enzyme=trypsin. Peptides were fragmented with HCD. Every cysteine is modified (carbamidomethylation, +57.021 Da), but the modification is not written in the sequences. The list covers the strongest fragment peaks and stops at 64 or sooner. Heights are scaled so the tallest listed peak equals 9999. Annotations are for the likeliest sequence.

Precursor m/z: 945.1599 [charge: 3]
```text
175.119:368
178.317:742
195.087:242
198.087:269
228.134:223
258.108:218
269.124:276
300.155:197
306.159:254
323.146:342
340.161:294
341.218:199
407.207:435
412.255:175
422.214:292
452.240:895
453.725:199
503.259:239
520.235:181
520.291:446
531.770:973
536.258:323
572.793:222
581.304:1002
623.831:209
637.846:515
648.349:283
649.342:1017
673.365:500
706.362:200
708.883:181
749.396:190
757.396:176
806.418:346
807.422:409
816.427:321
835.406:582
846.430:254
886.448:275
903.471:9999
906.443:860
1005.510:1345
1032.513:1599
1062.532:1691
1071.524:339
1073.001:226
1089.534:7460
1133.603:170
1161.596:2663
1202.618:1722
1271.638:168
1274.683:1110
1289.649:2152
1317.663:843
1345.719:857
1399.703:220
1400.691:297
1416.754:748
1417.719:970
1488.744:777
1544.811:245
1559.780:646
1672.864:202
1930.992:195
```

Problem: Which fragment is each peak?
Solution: 175.12 (y1) | 306.16 (y2) | 407.21 (y3) | 520.29 (y4) | 648.35 (y5) | 749.40 (y6) | 806.42 (y7) | 903.47 (y8) | 452.24 (y8^2+) | 1032.51 (y9) | 1089.53 (y10) | 1202.62 (y11) | 1289.65 (y12) | 1417.72 (y13) | 1488.74 (y14) | 1559.78 (y15) | 1672.86 (y16) | 195.09 (b2) | 323.15 (b3) | 422.21 (b4) | 536.26 (b5) | 649.34 (b6) | 706.36 (b7) | 835.41 (b8) | 906.44 (b9) | 453.73 (b9^2+) | 1005.51 (b10) | 503.26 (b10^2+) | 1062.53 (b11) | 531.77 (b11^2+) | 1161.60 (b12) | 581.30 (b12^2+) | 1274.68 (b13) | 637.85 (b13^2+) | 1345.72 (b14) | 673.37 (b14^2+) | 1416.75 (b15) | 708.88 (b15^2+) | 1544.81 (b16) | 816.43 (b17^2+) | 1930.99 (b20) | 886.45 (y8-NH3) | 1071.52 (y10-H2O) | 1271.64 (y12-H2O) | 1399.70 (y13-H2O) | 1400.69 (y13-NH3) | 572.79 (b12-NH3^2+) | 807.42 (b17-H2O^2+) | 1133.60 (a12) | 228.13 (internal-QV) | 258.11 (internal-GEA) | 300.16 (internal-IGE) | 341.22 (internal-GVIA)

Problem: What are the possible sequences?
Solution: GHQVNIGEAVGVIAAQSIGEPGTQLTMR
Match probability: 0.99

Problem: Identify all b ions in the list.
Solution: b2, b3, b4, b5, b6, b7, b8, b9, b10, b11, b12, b13, b14, b15, b16, b17 and b20.

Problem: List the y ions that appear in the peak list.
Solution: y1, y2, y3, y4, y5, y6, y7, y8, y9, y10, y11, y12, y13, y14, y15 and y16.

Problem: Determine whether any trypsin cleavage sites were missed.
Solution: Zero.